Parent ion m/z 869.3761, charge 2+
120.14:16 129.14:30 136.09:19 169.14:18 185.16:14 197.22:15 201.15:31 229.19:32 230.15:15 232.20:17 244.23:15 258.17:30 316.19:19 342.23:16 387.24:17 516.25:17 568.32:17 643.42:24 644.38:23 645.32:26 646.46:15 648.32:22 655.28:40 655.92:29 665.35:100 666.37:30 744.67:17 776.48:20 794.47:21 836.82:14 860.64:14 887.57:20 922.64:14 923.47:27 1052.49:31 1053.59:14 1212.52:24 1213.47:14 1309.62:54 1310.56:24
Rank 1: LDISPC(+57.02)EEEPC(+57.02)NFK, probability 99%
Mods: carbamidomethylation on C6 and carbamidomethylation on C11 | Monoisotopic mass: 1736.7386 Da | Precursor error: -0.5 ppm | Explained intensity: 60% | Cleavages seen: 9 of 13 | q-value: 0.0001 | Protein match: MD-2-related lipid-recognition domain-containing protein (A0A913XCH1) | Precursor neutral mass: 1736.738 Da | Residues the ladder does not order: L1-D2, C11-K14
Peak annotations: y4 = 568.32, y5 +P = 665.35, y6 +E = 794.47, y7 +E = 923.47, y8 +E = 1052.49, y9 +C(+57.02) = 1212.52, y10 +P = 1309.62, y10++ = 655.28, b2 +LD = 229.19, b3 +I = 342.23, y1-H2O = 129.14, y5-NH3 = 648.32, y6-H2O = 776.48, a2 = 201.15, p-H2O++ = 860.64, Imm-F = 120.14, y5 isotope = 666.37, y8 isotope = 1053.59, y9 isotope = 1213.47, y10 isotope = 1310.56

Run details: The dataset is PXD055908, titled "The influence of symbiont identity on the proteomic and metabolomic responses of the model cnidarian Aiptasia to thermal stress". Source species: Exaiptasia diaphana. Recorded for this sample: material: host tissue fraction (symbionts removed). The enzyme used for digestion was trypsin. The mass spectrometer used was Orbitrap Fusion Lumos, with HCD as the fragmentation method. Fragment masses are of low resolution, good to about 0.5 m/z.